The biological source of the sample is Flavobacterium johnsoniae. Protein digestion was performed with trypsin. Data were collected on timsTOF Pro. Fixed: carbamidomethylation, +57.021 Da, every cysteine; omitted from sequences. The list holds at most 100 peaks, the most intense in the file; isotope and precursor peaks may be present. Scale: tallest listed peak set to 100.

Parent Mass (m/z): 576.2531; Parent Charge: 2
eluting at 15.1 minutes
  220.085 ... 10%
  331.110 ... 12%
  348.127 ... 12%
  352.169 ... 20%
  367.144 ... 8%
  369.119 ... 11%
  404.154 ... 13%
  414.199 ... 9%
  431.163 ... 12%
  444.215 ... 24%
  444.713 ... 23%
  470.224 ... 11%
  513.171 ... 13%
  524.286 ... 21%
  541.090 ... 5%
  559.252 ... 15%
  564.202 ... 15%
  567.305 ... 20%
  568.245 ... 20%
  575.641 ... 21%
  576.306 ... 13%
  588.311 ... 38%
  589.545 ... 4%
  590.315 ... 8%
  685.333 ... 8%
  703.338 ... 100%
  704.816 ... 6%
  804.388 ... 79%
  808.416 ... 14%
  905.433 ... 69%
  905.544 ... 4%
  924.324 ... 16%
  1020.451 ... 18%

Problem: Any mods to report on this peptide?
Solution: No, there is none to report.

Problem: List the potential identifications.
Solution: MDTTDGELNR
Confidence in the match: 0.99

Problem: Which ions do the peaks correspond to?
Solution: 348.127 (b3) | 352.169 (y6(2+)) | 414.199 (internal GELN) | 431.163 (b4-H2O) | 444.215 (y8-H2O(2+)) | 444.713 (y8-H2O(2+) iso1) | 564.202 (b5) | 588.311 (y5) | 685.333 (y6-H2O) | 703.338 (y6) | 804.388 (y7) | 905.433 (y8) | 1020.451 (y9)

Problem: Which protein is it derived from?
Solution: DNA repair protein RadA (radA, A0A1M5R5I6), residues 73 to 82.